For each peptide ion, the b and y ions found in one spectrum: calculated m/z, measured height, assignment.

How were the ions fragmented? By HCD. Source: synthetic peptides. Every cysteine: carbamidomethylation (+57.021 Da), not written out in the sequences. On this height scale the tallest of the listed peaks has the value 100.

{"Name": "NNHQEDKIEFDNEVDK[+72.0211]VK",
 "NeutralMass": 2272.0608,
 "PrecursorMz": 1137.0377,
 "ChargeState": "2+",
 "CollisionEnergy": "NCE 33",
 "peakList": [[246.181,37,"y_2"],[366.152,65,"b_3"],[446.297,95,"y_3"],[494.211,59,"b_4"],[561.324,76,"y_4"],[623.253,50,"b_5"],[738.280,52,"b_6"],[866.375,81,"b_7"],[903.478,68,"y_7"],[1022.995,100,"y_16 2+"],[1108.502,40,"b_9"],[1165.573,44,"y_9"],[1294.616,58,"y_10"],[1535.795,45,"y_12"]]}

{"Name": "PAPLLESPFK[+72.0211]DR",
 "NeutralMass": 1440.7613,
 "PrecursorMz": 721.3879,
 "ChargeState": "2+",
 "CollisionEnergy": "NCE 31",
 "peakList": [[169.097,59,"b_2"],[175.119,100,"y_1"],[266.150,14,"b_3"],[290.146,6,"y_2"],[379.234,31,"b_4"],[411.211,18,"y_6 2+"],[532.275,13,"y_8 2+"],[634.332,12,"b_11 2+"],[637.343,31,"y_10 2+"],[672.862,2,"y_11 2+"],[734.383,44,"y_5"],[821.415,73,"y_6"],[950.458,71,"y_7"],[952.514,3,"b_9"],[1063.542,57,"y_8"],[1152.630,3,"b_10"],[1176.626,22,"y_9"],[1273.679,31,"y_10"],[1344.716,1,"y_11"]]}

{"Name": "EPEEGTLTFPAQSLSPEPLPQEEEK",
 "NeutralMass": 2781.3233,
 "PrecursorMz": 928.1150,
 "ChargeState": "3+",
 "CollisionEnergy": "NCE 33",
 "peakList": [[147.113,17,"y_1"],[227.103,36,"b_2"],[276.155,8,"y_2"],[356.145,11,"b_3"],[534.241,10,"y_4"],[643.257,8,"b_6"],[759.352,100,"y_6"],[841.418,9,"y_15 2+"],[872.436,11,"y_7"],[969.489,72,"y_8"],[1004.457,20,"b_9"],[1195.584,44,"y_10"],[1282.616,19,"y_11"]]}

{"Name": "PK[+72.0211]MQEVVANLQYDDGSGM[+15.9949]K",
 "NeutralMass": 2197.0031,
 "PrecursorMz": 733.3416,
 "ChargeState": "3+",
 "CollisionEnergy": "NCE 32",
 "peakList": [[147.113,43,"y_1"],[248.115,1,"y_5 2+"],[279.141,4,"b_4 2+"],[294.148,7,"y_2"],[298.176,57,"b_2"],[343.663,9,"b_5 2+"],[351.170,10,"y_3"],[393.197,33,"b_6 2+"],[429.217,42,"b_3"],[438.202,8,"y_4"],[442.731,42,"b_7 2+"],[444.674,1,"y_8 2+"],[478.250,25,"b_8 2+"],[495.223,19,"y_5"],[508.703,1,"y_9 2+"],[557.275,26,"b_4"],[591.813,24,"b_10 2+"],[610.250,15,"y_6"],[657.785,1,"y_12 2+"],[686.318,68,"b_5"],[725.277,14,"y_7"],[737.374,2,"b_12 2+"],[785.386,100,"b_6"],[821.375,2,"y_15 2+"],[885.404,4,"y_16 2+"],[888.340,46,"y_8"],[955.492,20,"b_8"],[1016.399,24,"y_9"],[1069.535,14,"b_9"],[1129.483,4,"y_10"],[1182.619,9,"b_10"],[1243.526,5,"y_11"],[1310.677,1,"b_11"],[1314.563,4,"y_12"]]}

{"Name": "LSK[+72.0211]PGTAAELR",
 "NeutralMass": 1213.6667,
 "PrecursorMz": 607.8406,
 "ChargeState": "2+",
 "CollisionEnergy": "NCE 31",
 "peakList": [[175.119,14,"y_1"],[201.123,25,"b_2"],[288.203,6,"y_2"],[359.198,1,"y_7 2+"],[364.203,1,"b_7 2+"],[399.721,1,"b_8 2+"],[401.239,7,"b_3"],[407.725,5,"y_8 2+"],[417.246,1,"y_3"],[464.243,1,"b_9 2+"],[488.283,2,"y_4"],[507.783,12,"y_9 2+"],[559.320,3,"y_5"],[656.361,1,"b_6"],[717.389,7,"y_7"],[798.436,1,"b_8"],[814.442,100,"y_8"],[1014.558,4,"y_9"],[1101.590,1,"y_10"]]}

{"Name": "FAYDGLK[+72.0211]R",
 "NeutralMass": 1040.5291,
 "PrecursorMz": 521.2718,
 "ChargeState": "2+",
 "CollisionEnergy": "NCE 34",
 "peakList": [[175.119,100,"y_1"],[219.113,20,"b_2"],[375.235,5,"y_2"],[488.319,9,"y_3"],[545.341,42,"y_4"],[660.367,23,"y_5"],[823.431,20,"y_6"],[894.468,3,"y_7"]]}

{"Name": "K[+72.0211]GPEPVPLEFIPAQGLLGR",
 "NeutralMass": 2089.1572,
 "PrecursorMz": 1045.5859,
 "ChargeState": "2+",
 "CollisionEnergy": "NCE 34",
 "peakList": [[175.119,4,"y_1"],[232.140,2,"y_2"],[258.145,11,"b_2"],[345.224,2,"y_3"],[355.198,11,"b_3"],[458.309,1,"y_4"],[484.240,24,"b_4"],[515.330,4,"y_5"],[581.293,5,"b_5"],[643.389,2,"y_6"],[680.361,14,"b_6"],[705.909,2,"y_13 2+"],[714.426,1,"y_7"],[755.443,1,"y_14 2+"],[811.478,46,"y_8"],[890.498,1,"b_8"],[917.017,1,"y_17 2+"],[924.562,9,"y_9"],[945.528,1,"y_18 2+"],[1071.631,14,"y_10"],[1166.609,1,"b_10"],[1200.674,11,"y_11"],[1279.693,1,"b_11"],[1313.758,4,"y_12"],[1410.810,100,"y_13"],[1509.879,4,"y_14"],[1606.932,31,"y_15"],[1735.974,1,"y_16"],[1833.027,1,"y_17"],[1890.048,1,"y_18"]]}

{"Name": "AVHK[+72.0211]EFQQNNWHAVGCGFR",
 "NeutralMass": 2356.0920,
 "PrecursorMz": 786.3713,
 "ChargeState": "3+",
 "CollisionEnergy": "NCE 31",
 "peakList": [[171.113,11,"b_2"],[175.119,31,"y_1"],[308.172,100,"b_3"],[319.169,1,"b_5 2+"],[322.187,4,"y_2"],[379.209,13,"y_3"],[383.687,6,"y_7 2+"],[392.703,1,"b_6 2+"],[456.732,8,"b_7 2+"],[508.288,33,"b_4"],[520.762,6,"b_8 2+"],[539.240,2,"y_4"],[545.256,1,"y_9 2+"],[596.261,14,"y_5"],[634.805,12,"b_10 2+"],[637.330,42,"b_5"],[659.299,1,"y_11 2+"],[723.328,1,"y_12 2+"],[727.844,4,"b_11 2+"],[766.366,20,"y_7"],[784.399,13,"b_6"],[796.374,14,"b_12 2+"],[831.892,5,"b_13 2+"],[860.892,11,"y_14 2+"],[909.937,1,"b_15 2+"],[912.457,10,"b_7"],[989.952,2,"b_16 2+"],[1018.463,1,"b_17 2+"],[1025.471,1,"y_16 2+"],[1040.516,6,"b_8"],[1089.505,1,"y_9"],[1091.997,1,"b_18 2+"],[1203.548,1,"y_10"],[1268.602,10,"b_10"],[1317.591,2,"y_11"],[1445.649,1,"y_12"],[1454.681,3,"b_11"]]}

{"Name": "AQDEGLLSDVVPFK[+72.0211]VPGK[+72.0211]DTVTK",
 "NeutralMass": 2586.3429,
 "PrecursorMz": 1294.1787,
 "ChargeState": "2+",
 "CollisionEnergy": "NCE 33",
 "peakList": [[147.113,4,"y_1"],[200.103,4,"b_2"],[248.160,3,"y_2"],[315.130,4,"b_3"],[448.277,5,"y_4"],[501.194,2,"b_5"],[563.304,8,"y_5"],[614.278,9,"b_6"],[727.362,2,"b_7"],[763.420,3,"y_6"],[814.394,3,"b_8"],[820.441,4,"y_7"],[917.494,100,"y_8"],[929.421,6,"b_9"],[1016.562,15,"y_9"],[1028.490,5,"b_10"],[1216.678,5,"y_10"],[1460.800,35,"y_12"],[1559.868,6,"y_13"],[1860.995,3,"y_16"]]}

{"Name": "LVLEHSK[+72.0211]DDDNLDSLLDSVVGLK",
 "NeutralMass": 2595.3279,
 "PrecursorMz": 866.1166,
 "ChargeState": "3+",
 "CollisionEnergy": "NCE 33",
 "peakList": [[147.113,58,"y_1"],[159.113,5,"y_3 2+"],[213.160,42,"b_2"],[260.197,19,"y_2"],[317.218,40,"y_3"],[340.192,28,"b_6 2+"],[416.287,38,"y_4"],[515.355,8,"y_5"],[592.345,11,"b_5"],[602.387,32,"y_6"],[612.791,6,"b_10 2+"],[669.812,19,"b_11 2+"],[717.414,81,"y_7"],[726.354,22,"b_12 2+"],[830.498,100,"y_8"],[859.428,80,"y_16 2+"],[943.582,20,"y_9"],[994.520,14,"b_8"],[1030.614,43,"y_10"],[1041.497,10,"b_18 2+"],[1071.532,31,"y_19 2+"],[1109.547,13,"b_9"],[1145.641,63,"y_11"],[1224.574,23,"b_10"],[1338.617,42,"b_11"]]}

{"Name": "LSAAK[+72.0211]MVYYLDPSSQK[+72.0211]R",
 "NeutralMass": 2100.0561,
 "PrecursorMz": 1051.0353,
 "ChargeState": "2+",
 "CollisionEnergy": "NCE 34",
 "peakList": [[175.119,8,"y_1"],[201.123,3,"b_2"],[272.160,9,"b_3"],[343.198,12,"b_4"],[375.235,2,"y_2"],[543.314,5,"b_5"],[674.354,2,"b_6"],[774.410,100,"y_6"],[889.437,11,"y_7"],[1002.521,11,"y_8"],[1165.585,15,"y_9"],[1328.648,26,"y_10"],[1427.717,10,"y_11"],[1558.757,10,"y_12"],[1758.873,2,"y_13"]]}

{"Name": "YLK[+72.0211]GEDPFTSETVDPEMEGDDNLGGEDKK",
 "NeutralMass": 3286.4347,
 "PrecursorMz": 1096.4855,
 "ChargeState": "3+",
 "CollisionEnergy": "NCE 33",
 "peakList": [[275.208,54,"y_2"],[477.271,100,"b_3"],[633.320,49,"y_6"],[860.447,60,"y_8"],[1147.523,59,"y_11"],[1633.701,83,"y_15"]]}

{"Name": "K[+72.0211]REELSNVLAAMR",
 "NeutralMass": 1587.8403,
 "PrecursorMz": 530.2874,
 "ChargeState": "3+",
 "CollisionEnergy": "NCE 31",
 "peakList": [[175.119,26,"y_1"],[224.620,1,"y_4 2+"],[281.163,4,"y_5 2+"],[306.159,2,"y_2"],[308.158,5,"b_4 2+"],[364.701,5,"b_5 2+"],[377.197,20,"y_3"],[408.217,4,"b_6 2+"],[448.234,100,"y_4"],[465.238,8,"b_7 2+"],[486.267,6,"b_3"],[514.772,9,"b_8 2+"],[552.298,4,"y_10 2+"],[561.318,91,"y_5"],[571.314,1,"b_9 2+"],[606.833,1,"b_10 2+"],[615.310,26,"b_4"],[660.386,13,"y_6"],[728.394,23,"b_5"],[774.429,9,"y_7"],[815.426,17,"b_6"],[861.461,5,"y_8"],[929.469,47,"b_7"],[1028.537,13,"b_8"],[1103.588,1,"y_10"]]}

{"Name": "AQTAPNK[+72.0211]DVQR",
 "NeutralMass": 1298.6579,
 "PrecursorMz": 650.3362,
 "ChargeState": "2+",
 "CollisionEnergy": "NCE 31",
 "peakList": [[175.119,19,"y_1"],[200.103,53,"b_2"],[301.151,30,"b_3"],[303.178,8,"y_2"],[372.188,6,"b_4"],[402.246,14,"y_3"],[416.220,4,"y_6 2+"],[464.746,47,"y_7 2+"],[469.241,2,"b_5"],[499.251,11,"b_9 2+"],[517.273,5,"y_4"],[550.788,2,"y_9 2+"],[614.818,1,"y_10 2+"],[717.389,8,"y_5"],[831.432,13,"y_6"],[898.427,1,"b_8"],[928.485,100,"y_7"],[997.495,2,"b_9"],[999.522,26,"y_8"],[1100.569,35,"y_9"],[1125.553,1,"b_10"],[1228.628,1,"y_10"]]}